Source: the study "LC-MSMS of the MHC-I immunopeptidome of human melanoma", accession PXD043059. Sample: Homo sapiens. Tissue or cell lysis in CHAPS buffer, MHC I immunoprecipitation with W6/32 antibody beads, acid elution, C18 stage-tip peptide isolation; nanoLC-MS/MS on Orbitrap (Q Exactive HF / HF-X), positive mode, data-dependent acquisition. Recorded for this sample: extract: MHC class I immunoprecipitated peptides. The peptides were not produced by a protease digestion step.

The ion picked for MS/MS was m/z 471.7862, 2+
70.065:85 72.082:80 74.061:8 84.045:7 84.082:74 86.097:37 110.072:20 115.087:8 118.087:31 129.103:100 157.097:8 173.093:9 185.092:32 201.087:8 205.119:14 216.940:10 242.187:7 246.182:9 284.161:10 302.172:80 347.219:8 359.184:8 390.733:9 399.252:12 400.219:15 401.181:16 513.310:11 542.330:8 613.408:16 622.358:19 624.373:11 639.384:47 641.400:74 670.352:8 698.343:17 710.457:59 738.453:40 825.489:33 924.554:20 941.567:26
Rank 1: KIKGDVPSV (0.99)
PTMs: none | Calculated mass: 941.5546 Da | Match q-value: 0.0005 | From protein: Neuroblast differentiation-associated protein AHNAK (AHNAK, Q09666) | Protein positions: 5207-5215 | Measured neutral mass: 941.558 Da | Order taken from the database: K1-I2, K3-D5
Annotated peaks: 70.065 [immonium P], 72.082 [immonium V], 84.082 [immonium K-NH3], 86.097 [immonium L/I], 118.087 [y1], 157.097 [int. PS-CO], 185.092 [int. PS], 205.119 [y2], 242.187 [b2], 284.161 [y3-H2O], 302.172 [y3], 400.219 [int. KGDV], 542.330 [b5], 613.408 [a6], 624.373 [b6-NH3], 641.400 [b6], 710.457 [a7], 738.453 [b7], 825.489 [b8]